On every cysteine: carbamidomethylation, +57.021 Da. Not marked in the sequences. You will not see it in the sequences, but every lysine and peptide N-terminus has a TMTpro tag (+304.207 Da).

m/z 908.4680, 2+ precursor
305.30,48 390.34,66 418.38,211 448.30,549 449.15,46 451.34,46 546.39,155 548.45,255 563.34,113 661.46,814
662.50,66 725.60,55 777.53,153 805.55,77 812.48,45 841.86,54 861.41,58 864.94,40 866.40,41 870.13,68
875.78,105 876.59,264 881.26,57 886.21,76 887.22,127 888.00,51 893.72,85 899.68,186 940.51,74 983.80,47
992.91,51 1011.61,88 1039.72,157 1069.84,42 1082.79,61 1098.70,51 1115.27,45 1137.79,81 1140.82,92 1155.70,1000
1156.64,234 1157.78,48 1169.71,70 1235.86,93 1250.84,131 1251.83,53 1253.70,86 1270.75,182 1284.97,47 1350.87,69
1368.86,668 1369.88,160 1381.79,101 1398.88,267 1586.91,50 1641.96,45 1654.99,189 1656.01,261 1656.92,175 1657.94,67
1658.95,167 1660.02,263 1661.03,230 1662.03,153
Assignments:
448.30: y_3
563.34: y_4
777.53: y_6
940.51: y_7
1011.61: y_8
1098.70: y_9
1155.70: y_10
1270.75: y_11
1398.88: y_12
418.38: b_1
661.46: b_3
805.55: b_5
876.59: b_6
1039.72: b_7
1140.82: b_8
1368.86: b_10
1641.96: b_12
1381.79: y_12-NH3
1235.86: b_9-H2O
1350.87: b_10-H2O
390.34: a_1
546.39: b_2 or y_4-NH3
1253.70: b_9 or y_11-NH3
899.68: precursor-H2O++
449.15: y_3 M+1
662.50: b_3 M+1
1156.64: y_10 M+1
1369.88: b_10 M+1
ID: LQDGSAYTIDWSR
How sure: confident, 99%
Competing matches: n/a
Mass error: +5.0 ppm; Backbone bonds with an ion: 11 of 12; Measured neutral mass: 1814.921 Da

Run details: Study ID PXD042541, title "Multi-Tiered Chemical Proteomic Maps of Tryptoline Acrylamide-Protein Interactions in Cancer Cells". Sampled organism(s): Homo sapiens. Sample details: strain: Ramos; material: cells. The digestion used trypsin. Fragment ions were generated by CID. Fragments were measured at unit resolution, so match them within 0.5 m/z.